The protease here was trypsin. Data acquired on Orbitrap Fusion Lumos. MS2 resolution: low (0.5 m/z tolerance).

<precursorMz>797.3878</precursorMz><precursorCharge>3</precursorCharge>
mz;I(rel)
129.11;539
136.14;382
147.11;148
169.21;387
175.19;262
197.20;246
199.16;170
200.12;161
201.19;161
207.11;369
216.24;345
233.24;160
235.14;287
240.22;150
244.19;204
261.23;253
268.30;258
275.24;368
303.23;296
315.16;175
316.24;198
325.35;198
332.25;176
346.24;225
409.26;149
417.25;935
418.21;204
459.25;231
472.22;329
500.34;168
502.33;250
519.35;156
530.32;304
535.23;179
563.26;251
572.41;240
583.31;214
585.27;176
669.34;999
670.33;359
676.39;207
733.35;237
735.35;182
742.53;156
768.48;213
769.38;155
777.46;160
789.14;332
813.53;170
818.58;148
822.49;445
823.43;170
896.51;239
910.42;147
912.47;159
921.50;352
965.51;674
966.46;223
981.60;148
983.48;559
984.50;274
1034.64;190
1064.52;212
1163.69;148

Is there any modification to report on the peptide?
Yes, record oxidation on M7 and oxidation on M11.

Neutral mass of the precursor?
From (m/z − 1.00728) × 3 we get 2389.142 Da.

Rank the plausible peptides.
{"AYEQAIM(+15.99)PVQM(+15.99)ISQVPYFSR": "high, 99%"}

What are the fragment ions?
669.34 is y(5)+, 965.51 is y(8)-H2O+, 983.48 is y(8)+, 136.14 is Y immonium, 207.11 is a(2)+, 670.33 is y(5)+ 13C, 235.14 is b(2)+, 984.50 is y(8)+ 13C, 175.19 is y(1)+, 563.26 is b(5)+, 572.41 is y(4)+, 896.51 is y(7)+, 346.24 is b(3)-H2O+, 768.48 is y(6)+, 676.39 is b(6)+, 244.19 is y(2)-H2O+, 535.23 is a(5)+, 409.26 is y(3)+, 910.42 is b(16)++

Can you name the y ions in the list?
y1, y3, y4, y5, y6, y7 and y8.

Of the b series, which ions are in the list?
b2, b5, b6 and b16.